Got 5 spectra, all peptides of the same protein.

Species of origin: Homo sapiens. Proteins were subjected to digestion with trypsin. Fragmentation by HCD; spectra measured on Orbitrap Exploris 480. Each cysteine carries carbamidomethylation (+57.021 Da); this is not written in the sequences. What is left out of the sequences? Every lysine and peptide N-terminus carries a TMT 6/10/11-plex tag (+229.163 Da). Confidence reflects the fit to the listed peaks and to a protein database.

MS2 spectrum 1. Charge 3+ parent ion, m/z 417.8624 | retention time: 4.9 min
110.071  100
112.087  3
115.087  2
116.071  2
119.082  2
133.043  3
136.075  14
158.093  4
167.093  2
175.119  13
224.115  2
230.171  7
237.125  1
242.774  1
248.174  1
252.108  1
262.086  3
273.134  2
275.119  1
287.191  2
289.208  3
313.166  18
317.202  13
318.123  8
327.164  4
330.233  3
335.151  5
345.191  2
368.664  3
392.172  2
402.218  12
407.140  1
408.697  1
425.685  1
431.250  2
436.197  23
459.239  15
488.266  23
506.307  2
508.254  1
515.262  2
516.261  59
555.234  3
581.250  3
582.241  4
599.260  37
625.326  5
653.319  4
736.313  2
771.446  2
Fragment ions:
ion	m/z
imm. H	110.071
imm. R-NH3	112.087
imm. C(cam)	133.043
imm. Y	136.075
y1-NH3	158.093
y1	175.119
intact tag	230.171
internal GGH	252.108
internal TC	262.086
b1	287.191
y2-NH3	318.123
b5^2	327.164
y2	335.151
y5^2	368.664
b2	402.218
b6^2	408.697
y7^2	425.685
a3	431.250
y3	436.197
b3	459.239
a4	488.266
b4	516.261
y4-H2O	581.250
y4	599.260
a5	625.326
b5	653.319
y5	736.313
Call: GDGGHYTCR (secure)

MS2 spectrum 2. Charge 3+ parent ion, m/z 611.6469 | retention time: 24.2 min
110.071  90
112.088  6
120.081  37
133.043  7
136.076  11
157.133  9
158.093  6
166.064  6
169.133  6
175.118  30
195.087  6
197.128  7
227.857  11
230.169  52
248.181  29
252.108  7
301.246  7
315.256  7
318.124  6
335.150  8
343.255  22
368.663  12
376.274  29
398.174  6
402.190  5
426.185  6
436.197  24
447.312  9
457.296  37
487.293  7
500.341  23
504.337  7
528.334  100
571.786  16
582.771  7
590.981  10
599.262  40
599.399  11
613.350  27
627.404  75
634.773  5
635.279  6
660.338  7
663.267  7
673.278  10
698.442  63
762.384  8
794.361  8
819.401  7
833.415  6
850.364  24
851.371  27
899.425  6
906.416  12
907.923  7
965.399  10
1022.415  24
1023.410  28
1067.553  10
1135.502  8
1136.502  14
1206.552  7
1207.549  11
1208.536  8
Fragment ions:
ion	m/z
imm. H	110.071
imm. R-NH3	112.088
imm. C(cam)	133.043
imm. Y	136.076
y1-NH3	158.093
y1	175.118
internal GH	195.087
intact tag	230.169
internal GGH	252.108
a1	315.256
y2-NH3	318.124
y2	335.150
b1	343.255
y5^2	368.663
y3	436.197
b2	457.296
a3	500.341
b3	528.334
y4	599.262
b4	627.404
b5	698.442
y7	850.364
y8	965.399
y9	1022.415
y9 isotope	1023.410
y10	1135.502
Call: LNAVALGDGGHYTCR (secure)

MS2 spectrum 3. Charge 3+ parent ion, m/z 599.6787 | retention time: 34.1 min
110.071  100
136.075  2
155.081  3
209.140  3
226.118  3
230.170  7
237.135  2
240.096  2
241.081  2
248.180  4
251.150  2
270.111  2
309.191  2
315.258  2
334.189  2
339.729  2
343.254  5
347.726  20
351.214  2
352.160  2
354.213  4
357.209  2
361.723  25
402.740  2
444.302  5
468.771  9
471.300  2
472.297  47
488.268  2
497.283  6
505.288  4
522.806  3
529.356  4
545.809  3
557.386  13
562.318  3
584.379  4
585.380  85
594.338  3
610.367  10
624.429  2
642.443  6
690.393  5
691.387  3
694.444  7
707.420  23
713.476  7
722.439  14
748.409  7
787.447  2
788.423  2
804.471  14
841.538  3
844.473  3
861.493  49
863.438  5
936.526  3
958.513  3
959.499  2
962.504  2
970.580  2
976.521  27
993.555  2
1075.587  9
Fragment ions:
ion	m/z
imm. H	110.071
internal GP	155.081
internal HV-CO	209.140
internal PQ	226.118
intact tag	230.170
internal HV	237.135
internal LH	251.150
internal DGP	270.111
a1	315.258
b1	343.254
internal PPR	351.214
internal HVD	352.160
y6^2	354.213
y3	357.209
b4^2	361.723
y7^2	402.740
a2	444.302
b6^2	468.771
b2	472.297
b7^2	497.283
b8^2	545.809
a3	557.386
b3	585.380
b9^2	594.338
y5	610.367
y6-NH3	690.393
a4	694.444
y6	707.420
b4	722.439
y7-NH3	787.447
y7	804.471
y8-NH3	844.473
y8	861.493
b6	936.526
y9-H2O	958.513
y9-NH3	959.499
y9	976.521
b7	993.555
y10	1075.587
Call: LELHVDGPPPRPQL (secure)

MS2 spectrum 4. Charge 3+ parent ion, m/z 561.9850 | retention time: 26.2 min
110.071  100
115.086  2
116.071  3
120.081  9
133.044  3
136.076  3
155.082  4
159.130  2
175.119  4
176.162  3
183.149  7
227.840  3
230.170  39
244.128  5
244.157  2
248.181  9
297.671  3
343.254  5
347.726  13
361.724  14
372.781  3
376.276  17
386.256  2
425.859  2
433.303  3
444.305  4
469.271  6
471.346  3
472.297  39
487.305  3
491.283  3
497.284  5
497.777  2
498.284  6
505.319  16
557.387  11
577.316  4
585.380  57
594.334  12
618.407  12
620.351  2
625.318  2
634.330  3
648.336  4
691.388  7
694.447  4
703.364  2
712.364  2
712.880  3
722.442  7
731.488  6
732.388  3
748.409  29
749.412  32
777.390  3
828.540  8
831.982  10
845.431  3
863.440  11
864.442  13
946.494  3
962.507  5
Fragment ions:
ion	m/z
imm. H	110.071
internal GP	155.082
intact tag	230.170
y2	244.128
y5^2	297.671
b1	343.254
b4^2	361.724
a2	444.305
b2	472.297
y4	497.284
a3	557.387
b3	585.380
y5	594.334
y6	691.388
a4	694.447
b4	722.442
y7	748.409
y8-H2O	845.431
y8	863.440
y9	962.507
Call: LELHVDGPPPRPQ (secure)

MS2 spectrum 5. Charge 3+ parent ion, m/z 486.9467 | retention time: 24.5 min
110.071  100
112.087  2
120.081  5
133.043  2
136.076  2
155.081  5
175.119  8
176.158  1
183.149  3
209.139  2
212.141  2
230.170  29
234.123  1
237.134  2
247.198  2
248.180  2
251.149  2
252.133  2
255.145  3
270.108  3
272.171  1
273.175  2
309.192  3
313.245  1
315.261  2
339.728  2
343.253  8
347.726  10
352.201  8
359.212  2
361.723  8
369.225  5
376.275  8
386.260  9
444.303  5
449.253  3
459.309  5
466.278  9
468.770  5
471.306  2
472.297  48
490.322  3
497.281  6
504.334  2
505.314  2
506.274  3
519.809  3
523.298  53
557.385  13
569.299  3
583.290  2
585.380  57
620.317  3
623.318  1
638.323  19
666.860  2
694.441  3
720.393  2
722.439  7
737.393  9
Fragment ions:
ion	m/z
imm. H	110.071
imm. R-NH3	112.087
internal GP	155.081
y1	175.119
internal HV-CO	209.139
intact tag	230.170
internal HV	237.134
internal LH	251.149
internal GPP	252.133
y2-NH3	255.145
internal DGP	270.108
y2	272.171
a1	315.261
b1	343.253
y3-NH3	352.201
b4^2	361.723
y3	369.225
a2	444.303
y4-NH3	449.253
y4	466.278
b6^2	468.770
b2	472.297
b7^2	497.281
y5-NH3	506.274
y5	523.298
a3	557.385
b3	585.380
y6-H2O	620.317
y6	638.323
a4	694.441
b4	722.439
y7	737.393
Call: LELHVDGPPPR (secure)

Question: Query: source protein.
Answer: Alpha-1B-glycoprotein (A1BG, P04217).

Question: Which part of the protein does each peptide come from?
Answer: LNAVALGDGGHYTCR (266-280), GDGGHYTCR (272-280), LELHVDGPPPR (392-402), LELHVDGPPPRPQ (392-404), LELHVDGPPPRPQL (392-405).

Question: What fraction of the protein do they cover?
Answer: Coverage 6% (29/495 residues).